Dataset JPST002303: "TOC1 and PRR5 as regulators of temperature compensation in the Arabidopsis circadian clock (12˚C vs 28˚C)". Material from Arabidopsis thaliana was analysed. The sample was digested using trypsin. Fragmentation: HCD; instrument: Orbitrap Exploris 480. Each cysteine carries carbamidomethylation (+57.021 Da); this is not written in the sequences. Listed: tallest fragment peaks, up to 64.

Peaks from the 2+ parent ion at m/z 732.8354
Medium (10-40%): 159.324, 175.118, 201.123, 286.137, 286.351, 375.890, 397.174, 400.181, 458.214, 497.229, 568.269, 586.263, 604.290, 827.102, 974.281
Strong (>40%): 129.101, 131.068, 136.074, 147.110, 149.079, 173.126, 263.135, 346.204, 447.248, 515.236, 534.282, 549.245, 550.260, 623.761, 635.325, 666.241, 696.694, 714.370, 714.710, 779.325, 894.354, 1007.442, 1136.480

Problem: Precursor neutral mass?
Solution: The neutral mass is 1463.656 Da, from (m/z − 1.00728) × 2.

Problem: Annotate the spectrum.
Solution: 173.126 = a_2; 175.118 = y_1; 201.123 = b_2; 458.214 = b_4; 623.761 = y_10-H2O²⁺; 666.241 = y_5; 779.325 = y_6; 894.354 = y_7; 1007.442 = y_8; 1136.480 = y_9

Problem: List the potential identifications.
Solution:
1. SIQELDLSDCER - 0.99

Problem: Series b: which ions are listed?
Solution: b2 and b4.

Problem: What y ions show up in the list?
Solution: y1, y5, y6, y7, y8 and y9.